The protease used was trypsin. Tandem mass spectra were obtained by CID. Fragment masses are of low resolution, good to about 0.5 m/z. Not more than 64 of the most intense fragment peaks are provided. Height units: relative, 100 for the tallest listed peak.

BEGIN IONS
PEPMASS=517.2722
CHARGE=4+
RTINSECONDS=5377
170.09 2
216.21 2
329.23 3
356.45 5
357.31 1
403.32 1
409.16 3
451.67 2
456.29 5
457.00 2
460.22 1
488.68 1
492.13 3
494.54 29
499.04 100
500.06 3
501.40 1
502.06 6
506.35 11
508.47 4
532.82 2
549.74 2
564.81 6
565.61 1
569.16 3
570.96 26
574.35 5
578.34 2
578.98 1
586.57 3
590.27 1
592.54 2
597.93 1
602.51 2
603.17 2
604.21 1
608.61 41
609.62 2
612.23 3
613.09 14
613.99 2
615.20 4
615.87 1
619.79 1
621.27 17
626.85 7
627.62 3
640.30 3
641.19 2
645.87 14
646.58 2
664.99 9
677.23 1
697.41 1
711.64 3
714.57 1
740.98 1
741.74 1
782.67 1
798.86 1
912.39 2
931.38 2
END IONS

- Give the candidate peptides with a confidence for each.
  (+57.02)-WLNDGAKPTDTVHNILSK
Confidence: fairly confident, 85%

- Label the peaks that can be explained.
  y6++ at 356.45, y14+++ at 494.54, y16+++ at 570.96, b4 at 586.57, y17+++ at 608.61, y11++ at 613.09, y6 at 711.64

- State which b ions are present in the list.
  b4.

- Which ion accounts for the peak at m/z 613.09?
  m/z 613.09 corresponds to y11++, i.e. the last 11 residues (PTDTVHNILSK), charge 2+.

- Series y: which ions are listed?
  y6, y11, y14, y16 and y17.